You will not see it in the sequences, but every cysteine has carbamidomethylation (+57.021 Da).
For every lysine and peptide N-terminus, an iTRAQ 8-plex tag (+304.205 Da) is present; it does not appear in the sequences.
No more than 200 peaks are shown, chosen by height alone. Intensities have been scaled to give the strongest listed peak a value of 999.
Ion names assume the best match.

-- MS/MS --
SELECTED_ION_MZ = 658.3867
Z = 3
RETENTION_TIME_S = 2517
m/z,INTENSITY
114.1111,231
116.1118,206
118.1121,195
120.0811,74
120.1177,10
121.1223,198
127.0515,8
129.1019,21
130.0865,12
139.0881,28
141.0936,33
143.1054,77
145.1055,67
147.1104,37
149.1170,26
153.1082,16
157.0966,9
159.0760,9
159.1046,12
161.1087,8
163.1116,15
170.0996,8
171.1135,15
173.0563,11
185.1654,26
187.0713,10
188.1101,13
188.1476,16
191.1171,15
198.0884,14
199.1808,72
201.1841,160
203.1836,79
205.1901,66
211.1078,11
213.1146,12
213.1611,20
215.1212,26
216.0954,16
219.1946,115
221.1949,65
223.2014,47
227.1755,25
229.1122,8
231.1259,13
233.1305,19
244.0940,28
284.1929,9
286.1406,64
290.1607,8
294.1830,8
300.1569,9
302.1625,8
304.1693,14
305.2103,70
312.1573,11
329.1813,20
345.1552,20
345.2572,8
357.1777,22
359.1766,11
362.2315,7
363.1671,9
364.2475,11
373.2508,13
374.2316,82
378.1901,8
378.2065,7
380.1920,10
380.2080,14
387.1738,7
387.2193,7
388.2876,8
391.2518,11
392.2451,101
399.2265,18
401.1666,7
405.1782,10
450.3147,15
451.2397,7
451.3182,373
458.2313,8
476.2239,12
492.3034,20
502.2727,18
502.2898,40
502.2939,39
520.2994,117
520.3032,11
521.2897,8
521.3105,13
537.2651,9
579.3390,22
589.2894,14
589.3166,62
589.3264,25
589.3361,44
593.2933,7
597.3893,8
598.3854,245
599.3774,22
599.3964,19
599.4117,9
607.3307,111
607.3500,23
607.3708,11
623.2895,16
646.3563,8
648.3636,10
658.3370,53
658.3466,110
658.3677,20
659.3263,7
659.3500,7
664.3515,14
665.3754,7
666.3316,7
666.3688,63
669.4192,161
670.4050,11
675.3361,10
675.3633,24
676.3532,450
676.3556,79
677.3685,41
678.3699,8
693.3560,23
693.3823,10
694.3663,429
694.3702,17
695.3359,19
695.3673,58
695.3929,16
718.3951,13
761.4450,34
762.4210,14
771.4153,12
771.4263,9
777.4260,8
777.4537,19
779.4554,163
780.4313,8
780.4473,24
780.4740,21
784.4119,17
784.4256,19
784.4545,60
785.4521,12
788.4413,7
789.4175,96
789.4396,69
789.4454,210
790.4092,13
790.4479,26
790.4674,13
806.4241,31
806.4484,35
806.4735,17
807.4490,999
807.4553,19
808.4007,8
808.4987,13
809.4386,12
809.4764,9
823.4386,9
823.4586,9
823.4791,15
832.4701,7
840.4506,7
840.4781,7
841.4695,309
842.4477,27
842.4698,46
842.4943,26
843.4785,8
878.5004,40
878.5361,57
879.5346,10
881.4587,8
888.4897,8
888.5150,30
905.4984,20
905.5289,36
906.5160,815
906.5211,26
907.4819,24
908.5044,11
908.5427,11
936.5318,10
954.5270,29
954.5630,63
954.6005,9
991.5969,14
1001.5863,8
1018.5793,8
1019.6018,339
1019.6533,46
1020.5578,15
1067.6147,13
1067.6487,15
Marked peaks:
  451.3182 y(1)
  598.3854 y(2)
  669.4192 y(3)
  784.4545 y(4)
  841.4695 y(5)
  954.5630 y(6)
  1067.6487 y(7)
  392.2451 b(1)
  520.2994 b(2)
  607.3307 b(3)
  694.3663 b(4)
  807.4490 b(5)
  906.5211 b(6)
  1019.6018 b(7)
  823.4586 y(5)-H2O
  936.5318 y(6)-H2O
  502.2939 b(2)-H2O
  589.3264 b(3)-H2O
  676.3556 b(4)-H2O
  789.4396 b(5)-H2O
  790.4092 b(5)-NH3
  888.5150 b(6)-H2O
  1001.5863 b(7)-H2O
  364.2475 a(1)
  492.3034 a(2)
  579.3390 a(3)
  666.3688 a(4)
  779.4554 a(5)
  159.0760 int(DA-CO)
  171.1135 int(IG)
  173.0563 int(GD)
  185.1654 int(LV-CO)
  187.0713 int(DA)
  198.0884 int(QS-H2O)
  199.1808 int(LI-CO)
  213.1611 int(LV)
  216.0954 int(QS)
  227.1755 int(LI)
  244.0940 int(GDA)
  286.1406 int(IGD)
  357.1777 int(IGDA)
  399.2265 int(LIGD)
  305.2103 intact tag
  114.1111 reporter
  116.1118 reporter
  118.1121 reporter
  120.1177 reporter
  121.1223 reporter
  695.3673 b(4) 13C
  785.4521 y(4) 13C
  790.4479 b(5)-H2O 13C
  842.4698 y(5) 13C
  843.4785 y(5) 13C2
Peptide call: SQSSLVLIGDAFK, near certain, 99%
Molecular formula: C75[13C]14H149N21[15N]2O26; Calculated mass: 1972.1455 Da; Bond coverage: 12 of 12; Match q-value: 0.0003; Species: Felis catus; Neutral mass: 1972.138 Da; Residues the ladder does not order: none

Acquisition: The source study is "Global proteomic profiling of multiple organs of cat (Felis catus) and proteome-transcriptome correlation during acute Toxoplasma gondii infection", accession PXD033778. The biological source of the sample is Felis catus. Cleaved with trypsin. Source instrument: TripleTOF 5600.